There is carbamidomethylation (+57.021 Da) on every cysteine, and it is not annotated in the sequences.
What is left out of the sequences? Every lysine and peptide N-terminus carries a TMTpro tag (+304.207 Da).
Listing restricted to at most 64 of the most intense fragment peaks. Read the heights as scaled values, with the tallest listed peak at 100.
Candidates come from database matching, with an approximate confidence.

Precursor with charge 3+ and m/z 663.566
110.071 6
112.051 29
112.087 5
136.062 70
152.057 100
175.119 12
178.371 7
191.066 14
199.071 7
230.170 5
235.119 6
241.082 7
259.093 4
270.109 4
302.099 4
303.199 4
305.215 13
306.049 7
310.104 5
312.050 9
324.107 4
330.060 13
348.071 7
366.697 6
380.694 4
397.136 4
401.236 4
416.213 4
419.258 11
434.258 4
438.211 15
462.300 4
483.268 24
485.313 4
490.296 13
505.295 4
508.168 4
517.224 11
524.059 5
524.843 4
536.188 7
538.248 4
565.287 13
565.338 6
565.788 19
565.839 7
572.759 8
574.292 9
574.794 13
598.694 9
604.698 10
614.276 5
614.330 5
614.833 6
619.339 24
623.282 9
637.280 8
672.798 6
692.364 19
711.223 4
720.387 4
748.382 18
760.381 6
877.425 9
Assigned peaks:
m/z 191.066: y2 +GD
m/z 419.258: b1 +N
m/z 490.296: b2 +A
m/z 619.339: b3 +E
m/z 748.382: b4 +E
m/z 877.425: b5 +E
m/z 302.099: y3-H2O
m/z 462.300: a2
m/z 720.387: a4
m/z 305.215: whole tag
Candidates:
#1 NAEEES[Phospho]ES[Phospho]EAEEGD, probability 90%
PTMs: phosphorylation on S6 and phosphorylation on S8 | Molecular formula: C65[13C]7H112N16[15N]2O43P2 | Theoretical neutral mass: 1987.6781 Da | Intensity explained: 16% | Bonds covered: 6 of 13 | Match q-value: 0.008 | Organism: Mus musculus | Observed mass: 1987.676 Da | Order not fixed by the main ion series: S6-E12, G13-D14

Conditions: Taxonomy: Mus musculus. Mouse pancreas tissue from a KRAS G12D PanIN model was analysed to study the role of BCKDK and BCKDH complex loss in pancreatic neoplasia. Phosphopeptides were enriched and quantified with TMT 16-plex labelling. The sample: material: pancreas tissue; extract: phosphopeptide enrichment (Fe-NTA). Cleavage enzyme: trypsin. Which instrument and fragmentation? Orbitrap Fusion Lumos and HCD.